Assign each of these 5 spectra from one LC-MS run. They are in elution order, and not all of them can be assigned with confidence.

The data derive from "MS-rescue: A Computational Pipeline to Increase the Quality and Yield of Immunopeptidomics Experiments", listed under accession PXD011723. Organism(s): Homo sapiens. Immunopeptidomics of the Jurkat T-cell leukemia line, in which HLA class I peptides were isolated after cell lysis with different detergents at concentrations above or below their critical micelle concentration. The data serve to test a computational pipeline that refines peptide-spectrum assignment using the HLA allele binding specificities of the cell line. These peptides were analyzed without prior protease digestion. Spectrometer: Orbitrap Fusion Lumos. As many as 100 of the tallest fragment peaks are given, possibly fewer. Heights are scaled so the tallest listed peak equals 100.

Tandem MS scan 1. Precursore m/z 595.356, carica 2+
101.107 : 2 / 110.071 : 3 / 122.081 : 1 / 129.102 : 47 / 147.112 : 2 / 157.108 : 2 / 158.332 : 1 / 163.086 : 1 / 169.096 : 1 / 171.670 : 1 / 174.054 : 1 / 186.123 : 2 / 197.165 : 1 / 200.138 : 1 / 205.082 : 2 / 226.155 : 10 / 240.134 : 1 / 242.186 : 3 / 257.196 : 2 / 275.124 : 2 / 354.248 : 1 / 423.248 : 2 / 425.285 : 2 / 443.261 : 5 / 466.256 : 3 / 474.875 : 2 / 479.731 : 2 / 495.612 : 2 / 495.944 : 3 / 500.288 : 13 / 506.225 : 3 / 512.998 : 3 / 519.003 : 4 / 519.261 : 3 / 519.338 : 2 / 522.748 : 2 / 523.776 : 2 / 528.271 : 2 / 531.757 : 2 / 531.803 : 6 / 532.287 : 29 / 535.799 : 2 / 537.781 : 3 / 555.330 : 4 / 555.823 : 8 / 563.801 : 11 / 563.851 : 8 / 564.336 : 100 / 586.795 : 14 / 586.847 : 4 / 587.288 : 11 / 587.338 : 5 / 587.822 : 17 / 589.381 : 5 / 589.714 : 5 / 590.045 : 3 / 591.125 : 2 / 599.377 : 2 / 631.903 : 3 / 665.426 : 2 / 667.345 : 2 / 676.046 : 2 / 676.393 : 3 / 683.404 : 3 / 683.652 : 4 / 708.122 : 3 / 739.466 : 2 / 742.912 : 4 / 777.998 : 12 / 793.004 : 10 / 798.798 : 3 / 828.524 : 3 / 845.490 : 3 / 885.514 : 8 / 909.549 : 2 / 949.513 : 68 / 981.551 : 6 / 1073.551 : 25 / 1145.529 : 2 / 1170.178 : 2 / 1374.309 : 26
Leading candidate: not identified

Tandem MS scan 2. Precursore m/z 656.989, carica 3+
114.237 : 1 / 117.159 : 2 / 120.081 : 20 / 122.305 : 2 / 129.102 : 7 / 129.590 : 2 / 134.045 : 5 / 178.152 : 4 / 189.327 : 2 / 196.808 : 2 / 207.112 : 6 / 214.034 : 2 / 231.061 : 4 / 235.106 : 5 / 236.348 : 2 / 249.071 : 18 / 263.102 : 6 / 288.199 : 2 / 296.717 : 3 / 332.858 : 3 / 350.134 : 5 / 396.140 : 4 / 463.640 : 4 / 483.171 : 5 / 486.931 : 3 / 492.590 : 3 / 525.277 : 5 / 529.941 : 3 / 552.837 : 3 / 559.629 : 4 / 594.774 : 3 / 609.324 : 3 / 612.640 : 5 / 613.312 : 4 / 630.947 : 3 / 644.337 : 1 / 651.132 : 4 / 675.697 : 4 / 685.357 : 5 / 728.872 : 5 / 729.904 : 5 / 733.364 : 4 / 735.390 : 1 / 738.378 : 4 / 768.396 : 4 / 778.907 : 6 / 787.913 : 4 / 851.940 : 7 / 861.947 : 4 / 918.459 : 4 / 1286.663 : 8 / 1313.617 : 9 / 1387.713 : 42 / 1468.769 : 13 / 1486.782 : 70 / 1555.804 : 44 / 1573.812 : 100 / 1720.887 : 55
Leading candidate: TDRETGKLKGEATVSFDD (0.90)
What each peak is: 1573.81: b15, 1486.78: b14, 1720.89: b16, 1555.80: b15-H2O, 1387.71: b13, 120.08: imm(F), 249.07: y2, 1468.77: b14-H2O, 1286.66: b12, 851.94: b16-H2O++, 207.11: SF-CO internal, 263.10: FD internal, 350.13: SFD internal, 134.05: y1, 235.11: SF internal, 685.36: b13-H2O++, 483.17: y4, 918.46: b17++, 231.06: y2-H2O, 396.14: y3

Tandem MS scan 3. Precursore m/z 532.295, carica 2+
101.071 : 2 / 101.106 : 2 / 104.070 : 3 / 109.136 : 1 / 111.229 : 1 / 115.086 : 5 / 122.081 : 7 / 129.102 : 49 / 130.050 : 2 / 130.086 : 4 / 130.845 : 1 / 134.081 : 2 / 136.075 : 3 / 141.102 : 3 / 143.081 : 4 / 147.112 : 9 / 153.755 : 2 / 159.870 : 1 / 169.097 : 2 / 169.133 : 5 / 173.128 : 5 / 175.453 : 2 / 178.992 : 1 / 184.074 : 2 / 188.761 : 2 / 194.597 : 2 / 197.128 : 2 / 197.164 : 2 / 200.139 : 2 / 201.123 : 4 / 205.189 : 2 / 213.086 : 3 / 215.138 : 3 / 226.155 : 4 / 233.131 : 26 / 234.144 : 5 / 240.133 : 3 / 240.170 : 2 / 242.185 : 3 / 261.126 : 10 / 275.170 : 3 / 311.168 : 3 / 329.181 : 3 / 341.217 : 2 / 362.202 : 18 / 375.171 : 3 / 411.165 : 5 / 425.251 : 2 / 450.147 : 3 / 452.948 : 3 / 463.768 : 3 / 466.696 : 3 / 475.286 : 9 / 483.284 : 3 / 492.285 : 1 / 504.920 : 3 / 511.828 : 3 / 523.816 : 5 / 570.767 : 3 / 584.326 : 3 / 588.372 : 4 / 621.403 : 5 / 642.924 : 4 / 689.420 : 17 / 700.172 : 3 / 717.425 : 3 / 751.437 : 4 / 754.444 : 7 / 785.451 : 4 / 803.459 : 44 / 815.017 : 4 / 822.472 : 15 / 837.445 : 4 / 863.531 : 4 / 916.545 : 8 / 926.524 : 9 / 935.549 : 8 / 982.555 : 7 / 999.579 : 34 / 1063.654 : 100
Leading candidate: M(ox)LNTLISQK (0.99)
What each peak is: 129.10: y1-H2O, 803.46: y7, 233.13: a2, 362.20: y3, 689.42: y6, 261.13: b2, 147.11: y1, 475.29: y4, 916.55: y8, 785.45: y7-H2O, 588.37: y5, 130.09: y1-NH3, 329.18: LNT internal, 311.17: b3-CH4SO, 275.17: y2, 375.17: b3, 197.13: b2-CH4SO, 101.11: imm(K), 101.07: imm(Q)

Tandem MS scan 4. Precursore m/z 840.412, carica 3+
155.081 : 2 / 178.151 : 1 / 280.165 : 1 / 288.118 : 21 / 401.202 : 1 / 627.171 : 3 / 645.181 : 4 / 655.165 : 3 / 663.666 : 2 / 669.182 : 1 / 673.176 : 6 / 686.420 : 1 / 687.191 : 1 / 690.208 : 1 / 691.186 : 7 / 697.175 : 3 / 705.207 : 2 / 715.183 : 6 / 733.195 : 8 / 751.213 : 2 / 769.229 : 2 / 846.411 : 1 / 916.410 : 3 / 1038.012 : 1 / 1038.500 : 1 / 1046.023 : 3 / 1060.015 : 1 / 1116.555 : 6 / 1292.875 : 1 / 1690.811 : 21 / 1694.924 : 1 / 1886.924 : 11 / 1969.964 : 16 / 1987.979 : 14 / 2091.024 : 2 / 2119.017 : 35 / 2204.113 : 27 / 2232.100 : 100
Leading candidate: AASRSQAEDVRVEGSFPVTMLPGD (0.90)
What each peak is: 2232.10: b21, 2119.02: b20, 2204.11: a21, 1690.81: b16, 288.12: y3, 1969.96: b19-H2O, 1987.98: b19, 1886.92: b18, 1116.56: b21++, 916.41: b9, 2091.02: a20, 155.08: PG internal, 1060.02: b20++, 401.20: y4

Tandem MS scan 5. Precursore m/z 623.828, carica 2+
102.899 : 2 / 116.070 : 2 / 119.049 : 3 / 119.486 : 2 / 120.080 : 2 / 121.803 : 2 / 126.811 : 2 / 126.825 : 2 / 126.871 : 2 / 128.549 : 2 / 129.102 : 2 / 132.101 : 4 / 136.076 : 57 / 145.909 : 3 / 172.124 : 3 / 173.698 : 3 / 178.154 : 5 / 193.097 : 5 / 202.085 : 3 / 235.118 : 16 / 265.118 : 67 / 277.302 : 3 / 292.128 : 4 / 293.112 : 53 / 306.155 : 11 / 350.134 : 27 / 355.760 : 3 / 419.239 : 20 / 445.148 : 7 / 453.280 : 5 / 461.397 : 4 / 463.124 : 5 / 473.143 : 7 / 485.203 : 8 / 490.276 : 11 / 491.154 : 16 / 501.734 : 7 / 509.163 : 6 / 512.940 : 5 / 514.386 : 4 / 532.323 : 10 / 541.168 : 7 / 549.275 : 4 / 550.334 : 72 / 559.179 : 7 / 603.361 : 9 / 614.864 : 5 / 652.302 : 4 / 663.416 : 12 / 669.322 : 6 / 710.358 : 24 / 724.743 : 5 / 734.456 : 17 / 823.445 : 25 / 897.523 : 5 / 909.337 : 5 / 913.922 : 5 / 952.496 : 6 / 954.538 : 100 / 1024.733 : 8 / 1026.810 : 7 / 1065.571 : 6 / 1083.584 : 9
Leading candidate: YEGYALPHAIL (0.99)
What each peak is: 954.54: y9, 550.33: y5, 265.12: a2, 136.08: imm(Y), 293.11: b2, 350.13: b3, 419.24: ALPH internal, 734.46: y7, 235.12: PH internal, 663.42: y6, 306.16: PHA internal, 1083.58: y10, 501.73: b9++, 1065.57: y10-H2O, 897.52: y8, 453.28: y4, 549.28: b10-H2O++, 292.13: GYA internal, 132.10: y1